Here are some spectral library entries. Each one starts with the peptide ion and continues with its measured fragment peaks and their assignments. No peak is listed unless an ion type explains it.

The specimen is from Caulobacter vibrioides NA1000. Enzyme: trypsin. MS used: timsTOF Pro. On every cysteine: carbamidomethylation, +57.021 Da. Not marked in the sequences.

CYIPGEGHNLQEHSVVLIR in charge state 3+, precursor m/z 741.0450
- 296.104:20 <a_2>
- 324.100:18 <b_2>
- 409.191:5 <a_3>
- 437.184:13 <b_3>
- 478.205:2 <PGEGH internal>
- 500.357:2 <y_4>
- 599.424:2 <y_5>
- 686.461:1 <y_6>
- 823.513:2 <y_7>
- 952.558:2 <y_8>
- 1080.618:1 <y_9>
- 1501.835:4 <y_13>
- 1687.885:5 <y_15>
- 1766.915:9 <y_16-H2O>
- 1784.938:100 <y_16>
- 1898.025:13 <y_17>
- 2061.081:1 <y_18>
- 2221.117:20 <prec>
Confidence in the match: almost certain